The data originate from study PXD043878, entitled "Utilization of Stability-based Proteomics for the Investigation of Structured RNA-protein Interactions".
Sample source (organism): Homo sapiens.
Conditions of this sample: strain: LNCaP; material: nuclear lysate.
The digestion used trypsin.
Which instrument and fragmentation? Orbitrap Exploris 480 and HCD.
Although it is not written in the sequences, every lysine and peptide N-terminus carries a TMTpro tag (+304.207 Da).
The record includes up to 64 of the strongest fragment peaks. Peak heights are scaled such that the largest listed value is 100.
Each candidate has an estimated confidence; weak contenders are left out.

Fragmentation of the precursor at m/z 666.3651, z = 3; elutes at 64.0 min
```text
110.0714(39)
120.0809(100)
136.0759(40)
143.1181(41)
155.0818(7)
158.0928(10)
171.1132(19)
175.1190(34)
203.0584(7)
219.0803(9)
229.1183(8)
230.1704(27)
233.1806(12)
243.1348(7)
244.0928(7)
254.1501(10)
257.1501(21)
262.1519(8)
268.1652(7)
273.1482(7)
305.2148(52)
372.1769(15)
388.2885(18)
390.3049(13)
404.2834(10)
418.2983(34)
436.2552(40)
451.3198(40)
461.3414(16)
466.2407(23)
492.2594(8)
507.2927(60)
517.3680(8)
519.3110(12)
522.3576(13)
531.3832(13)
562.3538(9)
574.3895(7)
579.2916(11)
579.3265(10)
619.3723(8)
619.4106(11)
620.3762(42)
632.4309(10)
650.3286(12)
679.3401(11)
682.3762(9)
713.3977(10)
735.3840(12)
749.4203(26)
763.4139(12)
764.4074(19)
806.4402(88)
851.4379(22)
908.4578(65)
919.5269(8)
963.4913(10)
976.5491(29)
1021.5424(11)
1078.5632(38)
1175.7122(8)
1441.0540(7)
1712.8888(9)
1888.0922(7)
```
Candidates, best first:
1) MALEGIGIGSGQLGFSR: high, 99%
Modified residues: only the fixed ones | Calculated monoisotopic mass: 1996.0736 Da | Bond coverage: 14 of 16 | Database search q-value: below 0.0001 | Neutral mass: 1996.073 Da | Order taken from the database: G11-Q12, G14-F15
Fragment matches:
175.12,y1+
262.15,y2+
466.24,y4+
579.33,y5+
764.41,y7+
851.44,y8+
908.46,y9+
1021.54,y10+
1078.56,y11+
436.26,b1+
507.29,b2+
620.38,b3+
749.42,b4+
806.44,b5+
919.53,b6+
976.55,b7+
158.09,y1-NH3+
143.12,int GI-CO
171.11,int GI
243.13,int LE
120.08,imm F
305.21,intact tag